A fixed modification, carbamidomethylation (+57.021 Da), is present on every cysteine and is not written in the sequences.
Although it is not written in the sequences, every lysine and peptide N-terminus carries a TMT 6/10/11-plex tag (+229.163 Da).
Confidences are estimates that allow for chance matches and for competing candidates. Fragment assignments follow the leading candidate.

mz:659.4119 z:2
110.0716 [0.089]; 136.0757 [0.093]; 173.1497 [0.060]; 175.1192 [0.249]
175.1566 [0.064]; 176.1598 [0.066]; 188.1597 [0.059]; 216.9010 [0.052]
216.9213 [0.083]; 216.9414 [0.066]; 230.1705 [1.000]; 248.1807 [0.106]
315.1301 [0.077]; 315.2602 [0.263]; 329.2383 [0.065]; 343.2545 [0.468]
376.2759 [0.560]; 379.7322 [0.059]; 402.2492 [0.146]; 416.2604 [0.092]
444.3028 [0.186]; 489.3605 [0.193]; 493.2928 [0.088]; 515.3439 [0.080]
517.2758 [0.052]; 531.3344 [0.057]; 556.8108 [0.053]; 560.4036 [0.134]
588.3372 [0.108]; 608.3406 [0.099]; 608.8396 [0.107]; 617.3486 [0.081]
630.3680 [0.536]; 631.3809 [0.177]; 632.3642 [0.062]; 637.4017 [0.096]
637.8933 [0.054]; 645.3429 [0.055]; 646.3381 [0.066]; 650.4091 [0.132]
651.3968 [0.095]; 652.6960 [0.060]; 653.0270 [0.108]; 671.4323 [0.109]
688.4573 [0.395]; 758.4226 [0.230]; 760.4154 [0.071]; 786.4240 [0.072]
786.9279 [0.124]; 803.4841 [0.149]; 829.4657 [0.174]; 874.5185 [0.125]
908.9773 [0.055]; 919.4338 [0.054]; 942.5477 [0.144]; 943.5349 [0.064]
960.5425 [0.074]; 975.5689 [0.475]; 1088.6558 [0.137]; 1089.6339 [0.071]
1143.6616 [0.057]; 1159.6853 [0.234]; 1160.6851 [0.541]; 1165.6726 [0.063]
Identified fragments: 376.2759 (y1 +K), 489.3605 (y2 +L), 560.4036 (y3 +A), 688.4573 (y4 +Q), 803.4841 (y5 +D), 402.2492 (y5^2+), 874.5185 (y6 +A), 975.5689 (y7 +T), 343.2545 (b1 +I), 444.3028 (b2 +T), 515.3439 (b3 +A), 630.3680 (b4 +D), 758.4226 (b5 +Q), 829.4657 (b6 +A), 942.5477 (b7 +L), 671.4323 (y4-NH3), 315.2602 (a1), 650.4091 (precursor-H2O^2+), 315.1301 (internal ADQ), 230.1705 (tag ion)
Interpretation: ITADQALK
Posterior probability: 0.99
Elemental formula: C53[13C]8H106N12[15N]2O17
Theoretical neutral mass: 1316.8069 Da
Mass error: +1.7 ppm
Bonds covered: 7 of 7
Protein match: Calcium/calmodulin-dependent protein kinase type II subunit gamma (Camk2g, P11730)
Position in protein: 261-268
Protein's organism: Rattus norvegicus
Precursor neutral mass: 1316.809 Da
Order not fixed by the main ion series: none

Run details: This sample is of Rattus norvegicus origin. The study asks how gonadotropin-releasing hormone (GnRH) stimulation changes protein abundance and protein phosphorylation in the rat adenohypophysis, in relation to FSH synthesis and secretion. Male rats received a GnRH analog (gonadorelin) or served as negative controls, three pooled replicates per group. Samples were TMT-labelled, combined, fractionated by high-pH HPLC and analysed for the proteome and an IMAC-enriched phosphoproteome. For digestion, trypsin was used. Instrument: Q Exactive HF, HCD.